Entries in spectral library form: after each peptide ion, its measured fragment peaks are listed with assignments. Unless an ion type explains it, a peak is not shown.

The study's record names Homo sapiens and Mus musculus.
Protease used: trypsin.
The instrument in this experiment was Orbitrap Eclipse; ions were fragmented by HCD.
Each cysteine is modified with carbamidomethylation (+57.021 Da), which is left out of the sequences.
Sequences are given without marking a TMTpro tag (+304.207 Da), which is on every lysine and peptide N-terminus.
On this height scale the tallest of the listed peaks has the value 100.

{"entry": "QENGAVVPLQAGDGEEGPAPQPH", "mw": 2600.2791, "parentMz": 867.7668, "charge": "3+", "mzs": [155.081,156.077,183.149,211.144,226.119,235.119,242.150,253.130,305.215,339.203,364.162,394.209,410.240,433.273,478.241,562.316,582.288,646.331,676.359,703.353,733.380,776.422,787.391,804.417,832.395,875.490,886.458,903.485,974.559,1002.554,1018.458,1190.507,1261.544,1599.736], "intensities": [3,15,20,11,15,22,3,53,10,21,3,3,5,17,24,14,3,6,9,14,39,22,6,100,5,12,4,67,4,30,9,8,7,5], "annotation": ["internal GP","y1","internal PL-CO","internal PL","internal PQ","y2-H2O","internal LQ","y2","intact tag","internal PLQ","y3-NH3","internal PAPQ","internal PLQA","b1","y4","b2","internal PLQAGD","y6","b3","y7","b4","a5","b5-NH3","b5","y8","a6","b6-NH3","b6","a7","b7","y10","y12","y13","y16"]}
Match confidence: 0.99

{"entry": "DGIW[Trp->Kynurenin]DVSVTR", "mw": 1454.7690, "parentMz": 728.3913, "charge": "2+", "mzs": [158.092,175.119,259.140,276.167,305.214,375.235,420.241,462.267,477.263,561.335,590.346,659.337,676.361,780.419,849.409,895.447,1036.542,1063.538,1064.542], "intensities": [9,35,18,8,11,6,21,12,16,100,13,5,11,6,21,19,33,5,6], "annotation": ["y1-NH3","y1","y2-NH3","y2","intact tag","y3","b1","y4","b2","y5","b3","y6-NH3","y6","b4","y7-NH3","b5","y9","b7-H2O","b7-H2O 13C"]}
Match confidence: 0.90

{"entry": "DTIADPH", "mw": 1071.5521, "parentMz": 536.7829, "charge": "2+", "mzs": [138.066,156.077,215.140,235.119,253.129,305.214,420.241,439.192,493.294,503.278,521.289,606.378,616.362,634.372,705.410,820.436], "intensities": [2,100,2,89,65,5,20,1,7,2,25,9,2,21,13,45], "annotation": ["y1-H2O","y1","internal TI","y2-H2O","y2","intact tag","b1","y4","a2","b2-H2O","b2","a3","b3-H2O","b3","b4","b5"]}
Match confidence: 0.98

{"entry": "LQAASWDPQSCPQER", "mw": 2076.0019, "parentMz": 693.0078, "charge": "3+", "mzs": [158.092,159.092,175.119,198.124,226.119,246.124,274.119,302.114,304.162,305.215,313.151,355.161,389.146,390.304,418.299,443.696,473.182,492.714,501.227,512.247,518.363,529.273,546.357,589.400,617.394,660.437,672.278,688.431,689.304,747.469,757.453,775.463,776.335,886.381,887.367,904.393,983.436,984.421,1001.446,1076.569,1116.473], "intensities": [3,34,15,5,24,7,7,6,4,9,4,7,3,10,30,3,4,3,6,15,4,32,41,6,43,4,3,30,13,5,16,18,47,3,13,20,4,6,100,13,6], "annotation": ["y1-NH3","Imm-W","y1","internal PQ-CO","internal PQ","internal SW-CO","internal SW","internal WD","y2","intact tag","internal PQS","internal PQE","internal SWD","a1","b1","y7-H2O^2","internal PQSC","y8-NH3^2","y8^2","y4-NH3","a2","y4","b2","a3","b3","a4","y5-NH3","b4","y5","a5","b5-H2O","b5","y6","y7-H2O","y7-NH3","y7","y8-H2O","y8-NH3","y8","b7","y9"]}
Match confidence: 0.99

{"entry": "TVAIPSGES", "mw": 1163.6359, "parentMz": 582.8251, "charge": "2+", "mzs": [145.061,157.097,159.076,167.081,185.092,187.071,217.082,224.103,235.092,242.114,274.103,292.114,305.215,361.135,371.156,378.268,379.146,406.262,458.188,476.199,477.336,487.320,505.331,548.373,558.357,576.367,661.457,689.451], "intensities": [3,9,4,5,12,6,9,13,1,10,12,1,4,3,13,3,2,17,3,11,4,4,33,10,2,100,10,33], "annotation": ["internal SG","internal PS-CO","internal GE-CO","internal PS-H2O","internal PS","internal GE","y2-H2O","internal PSG-H2O","y2","internal PSG","y3-H2O","y3","intact tag","y4-H2O","internal PSGE","a1","y4","b1","y5-H2O","y5","a2","b2-H2O","b2","a3","b3-H2O","b3","a4","b4"]}
Match confidence: 0.99